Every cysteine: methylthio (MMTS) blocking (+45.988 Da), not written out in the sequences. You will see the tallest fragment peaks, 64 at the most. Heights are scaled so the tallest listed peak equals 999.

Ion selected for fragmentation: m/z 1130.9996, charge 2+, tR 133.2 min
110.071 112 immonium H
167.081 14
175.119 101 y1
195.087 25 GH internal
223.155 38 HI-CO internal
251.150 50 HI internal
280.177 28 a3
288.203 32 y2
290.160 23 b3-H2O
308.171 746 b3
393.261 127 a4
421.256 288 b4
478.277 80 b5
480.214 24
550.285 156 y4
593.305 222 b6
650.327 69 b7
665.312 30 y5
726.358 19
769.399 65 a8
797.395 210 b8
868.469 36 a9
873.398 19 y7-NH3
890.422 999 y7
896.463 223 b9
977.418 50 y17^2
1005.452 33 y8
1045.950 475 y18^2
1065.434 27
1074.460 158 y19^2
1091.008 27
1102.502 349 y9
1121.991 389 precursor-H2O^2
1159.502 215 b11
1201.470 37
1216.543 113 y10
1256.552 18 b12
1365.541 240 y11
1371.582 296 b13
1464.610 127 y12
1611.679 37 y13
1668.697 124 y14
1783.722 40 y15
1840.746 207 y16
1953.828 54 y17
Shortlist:
1. IGHIGDGFVCNPDPQDCIIR, 99%
Chemical formula: C95H149N27O29S4; Calculated monoisotopic mass: 2259.9897 Da; Mass error: -2.2 ppm; Cleavages seen: 17 of 19; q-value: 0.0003; Order taken from the database: P14-Q15, C17-I18

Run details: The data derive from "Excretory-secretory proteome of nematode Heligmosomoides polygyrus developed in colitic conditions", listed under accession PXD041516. The sample was sourced from Heligmosomoides polygyrus bakeri. Sample details: material: excretory-secretory products; time: L4 stage (6 days post infection). The proteins were cleaved with trypsin. Instrument | LTQ Orbitrap Elite.